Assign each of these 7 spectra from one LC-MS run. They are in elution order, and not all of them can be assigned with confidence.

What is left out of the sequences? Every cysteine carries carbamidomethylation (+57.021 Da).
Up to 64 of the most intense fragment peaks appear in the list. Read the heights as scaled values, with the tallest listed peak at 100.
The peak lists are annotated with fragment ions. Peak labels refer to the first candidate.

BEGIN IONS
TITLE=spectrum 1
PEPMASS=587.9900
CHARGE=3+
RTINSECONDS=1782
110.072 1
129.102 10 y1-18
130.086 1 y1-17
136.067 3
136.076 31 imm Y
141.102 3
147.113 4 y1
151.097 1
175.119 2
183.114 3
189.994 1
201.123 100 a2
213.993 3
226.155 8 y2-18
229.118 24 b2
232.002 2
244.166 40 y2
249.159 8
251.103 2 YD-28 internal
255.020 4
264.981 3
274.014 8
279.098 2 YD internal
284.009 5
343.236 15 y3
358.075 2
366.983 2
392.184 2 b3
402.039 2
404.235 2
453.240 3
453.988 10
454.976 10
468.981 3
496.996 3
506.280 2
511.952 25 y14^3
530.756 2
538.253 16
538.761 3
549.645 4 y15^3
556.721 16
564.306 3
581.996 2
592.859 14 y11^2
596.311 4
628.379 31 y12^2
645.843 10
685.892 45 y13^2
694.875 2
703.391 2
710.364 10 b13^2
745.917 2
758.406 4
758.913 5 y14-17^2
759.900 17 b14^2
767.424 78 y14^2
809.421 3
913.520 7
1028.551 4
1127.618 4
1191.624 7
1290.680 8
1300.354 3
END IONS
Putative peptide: DLYDAGVKRKGTDVPK, 90%

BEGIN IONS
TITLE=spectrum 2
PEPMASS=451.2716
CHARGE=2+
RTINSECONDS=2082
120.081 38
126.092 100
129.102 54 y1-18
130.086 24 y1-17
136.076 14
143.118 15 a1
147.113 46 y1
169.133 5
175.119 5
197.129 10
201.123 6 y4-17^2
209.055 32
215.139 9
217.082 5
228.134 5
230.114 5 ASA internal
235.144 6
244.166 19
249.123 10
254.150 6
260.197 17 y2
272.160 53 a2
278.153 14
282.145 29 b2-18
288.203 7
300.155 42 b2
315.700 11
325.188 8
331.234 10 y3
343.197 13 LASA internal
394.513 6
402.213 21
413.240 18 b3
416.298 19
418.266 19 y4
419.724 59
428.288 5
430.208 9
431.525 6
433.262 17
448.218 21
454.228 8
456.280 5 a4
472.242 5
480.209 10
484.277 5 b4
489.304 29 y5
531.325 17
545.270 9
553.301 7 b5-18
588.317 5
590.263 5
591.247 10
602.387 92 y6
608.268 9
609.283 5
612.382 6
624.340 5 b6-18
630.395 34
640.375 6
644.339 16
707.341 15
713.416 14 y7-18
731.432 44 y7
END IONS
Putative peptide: (+42.01)-KELASALK, 99%

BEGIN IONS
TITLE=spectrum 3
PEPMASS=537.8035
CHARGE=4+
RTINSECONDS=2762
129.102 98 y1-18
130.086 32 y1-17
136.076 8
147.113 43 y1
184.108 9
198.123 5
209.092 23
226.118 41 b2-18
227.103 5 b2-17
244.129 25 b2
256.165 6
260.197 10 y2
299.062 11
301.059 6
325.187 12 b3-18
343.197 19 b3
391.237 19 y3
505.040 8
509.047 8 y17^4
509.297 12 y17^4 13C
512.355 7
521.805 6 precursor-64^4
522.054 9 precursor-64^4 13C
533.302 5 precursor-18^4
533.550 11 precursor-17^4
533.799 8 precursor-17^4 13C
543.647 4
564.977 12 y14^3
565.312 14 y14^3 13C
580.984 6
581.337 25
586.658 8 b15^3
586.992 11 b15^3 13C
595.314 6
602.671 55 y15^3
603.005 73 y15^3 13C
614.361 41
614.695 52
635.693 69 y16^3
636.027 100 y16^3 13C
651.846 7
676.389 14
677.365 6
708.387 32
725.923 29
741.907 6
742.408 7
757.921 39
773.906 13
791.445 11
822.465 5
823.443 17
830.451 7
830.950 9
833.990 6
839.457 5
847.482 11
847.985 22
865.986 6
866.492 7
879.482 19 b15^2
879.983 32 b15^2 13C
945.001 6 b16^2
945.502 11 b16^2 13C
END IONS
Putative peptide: DKVLIRIM(+15.99)VSRSEVDMLK, 90%

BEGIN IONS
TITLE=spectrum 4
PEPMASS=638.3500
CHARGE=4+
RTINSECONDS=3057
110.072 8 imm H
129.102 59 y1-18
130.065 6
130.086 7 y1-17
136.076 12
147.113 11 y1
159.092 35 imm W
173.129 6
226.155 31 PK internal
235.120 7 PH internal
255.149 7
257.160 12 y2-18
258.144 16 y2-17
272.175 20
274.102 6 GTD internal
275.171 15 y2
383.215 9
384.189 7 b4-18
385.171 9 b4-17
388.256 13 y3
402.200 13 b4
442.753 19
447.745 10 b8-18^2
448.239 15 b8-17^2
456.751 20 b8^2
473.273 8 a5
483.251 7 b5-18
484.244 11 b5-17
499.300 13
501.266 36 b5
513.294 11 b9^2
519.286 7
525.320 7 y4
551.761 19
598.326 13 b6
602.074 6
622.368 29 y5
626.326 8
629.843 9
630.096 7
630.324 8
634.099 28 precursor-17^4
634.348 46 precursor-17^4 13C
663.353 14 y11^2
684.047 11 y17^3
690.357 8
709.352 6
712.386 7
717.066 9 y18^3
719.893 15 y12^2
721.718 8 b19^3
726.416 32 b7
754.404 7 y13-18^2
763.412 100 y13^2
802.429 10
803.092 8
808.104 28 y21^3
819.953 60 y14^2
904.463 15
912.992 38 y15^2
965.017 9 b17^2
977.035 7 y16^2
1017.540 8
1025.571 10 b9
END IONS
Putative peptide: KGTDVPKWISIMTERSVPHLQK, 99%

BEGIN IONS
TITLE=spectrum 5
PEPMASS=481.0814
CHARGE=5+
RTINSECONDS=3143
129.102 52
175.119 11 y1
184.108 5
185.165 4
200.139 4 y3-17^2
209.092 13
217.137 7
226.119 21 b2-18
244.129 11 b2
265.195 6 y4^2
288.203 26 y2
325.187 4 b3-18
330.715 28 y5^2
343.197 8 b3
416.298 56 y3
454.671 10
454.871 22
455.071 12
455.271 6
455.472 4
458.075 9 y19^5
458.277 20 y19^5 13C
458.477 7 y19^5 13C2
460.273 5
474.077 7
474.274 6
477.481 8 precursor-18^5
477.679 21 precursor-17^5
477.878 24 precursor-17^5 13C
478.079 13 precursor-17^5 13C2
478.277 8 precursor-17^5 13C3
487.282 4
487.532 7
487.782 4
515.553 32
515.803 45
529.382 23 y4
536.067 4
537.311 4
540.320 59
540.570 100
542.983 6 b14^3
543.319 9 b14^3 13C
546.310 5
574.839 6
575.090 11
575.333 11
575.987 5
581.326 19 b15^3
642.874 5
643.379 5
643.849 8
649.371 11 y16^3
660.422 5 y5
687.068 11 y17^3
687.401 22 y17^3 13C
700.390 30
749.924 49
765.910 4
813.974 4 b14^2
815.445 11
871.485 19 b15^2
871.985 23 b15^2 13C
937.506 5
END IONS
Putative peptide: DKVLIRIMVSRSEVDMLKIR, 99%

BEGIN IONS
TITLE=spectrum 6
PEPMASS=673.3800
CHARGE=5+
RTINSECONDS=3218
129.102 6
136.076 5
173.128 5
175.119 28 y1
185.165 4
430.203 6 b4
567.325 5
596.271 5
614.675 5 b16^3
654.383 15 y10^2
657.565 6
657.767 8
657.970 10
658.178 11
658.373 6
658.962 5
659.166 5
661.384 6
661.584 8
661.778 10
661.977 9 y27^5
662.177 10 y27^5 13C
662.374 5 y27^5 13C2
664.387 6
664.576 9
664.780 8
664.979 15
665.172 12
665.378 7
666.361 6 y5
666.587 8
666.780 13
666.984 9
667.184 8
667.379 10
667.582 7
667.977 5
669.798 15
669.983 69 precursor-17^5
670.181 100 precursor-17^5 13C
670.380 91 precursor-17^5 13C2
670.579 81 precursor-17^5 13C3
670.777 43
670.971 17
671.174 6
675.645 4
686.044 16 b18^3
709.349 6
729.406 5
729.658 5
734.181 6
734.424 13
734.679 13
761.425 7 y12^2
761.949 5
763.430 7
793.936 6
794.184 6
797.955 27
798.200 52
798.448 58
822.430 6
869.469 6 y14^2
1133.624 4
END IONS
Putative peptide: GTRDKVLIRIMVSRSEVDMLKIRSEFKR, 60% / none of these, 40%

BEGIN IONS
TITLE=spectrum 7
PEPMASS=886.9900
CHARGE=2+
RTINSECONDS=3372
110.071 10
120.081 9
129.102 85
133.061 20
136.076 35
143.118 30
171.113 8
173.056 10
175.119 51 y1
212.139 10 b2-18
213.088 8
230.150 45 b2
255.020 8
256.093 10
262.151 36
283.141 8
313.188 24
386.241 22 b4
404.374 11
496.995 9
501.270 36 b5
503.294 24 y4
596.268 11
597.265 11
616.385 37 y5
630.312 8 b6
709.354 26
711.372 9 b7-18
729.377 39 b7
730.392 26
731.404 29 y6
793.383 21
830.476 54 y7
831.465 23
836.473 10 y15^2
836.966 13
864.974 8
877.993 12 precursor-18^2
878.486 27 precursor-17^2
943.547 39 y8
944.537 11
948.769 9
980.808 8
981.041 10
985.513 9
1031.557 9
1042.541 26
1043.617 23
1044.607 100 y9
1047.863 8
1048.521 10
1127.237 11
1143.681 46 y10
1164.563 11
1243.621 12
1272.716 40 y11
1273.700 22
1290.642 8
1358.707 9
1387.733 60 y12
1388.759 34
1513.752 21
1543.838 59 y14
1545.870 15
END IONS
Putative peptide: TKGVDEVTIVN(+0.98)ILTNR, 98%

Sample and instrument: The sample analysed here came from Homo sapiens. Digestion of the proteins employed trypsin. Dissociation method: HCD.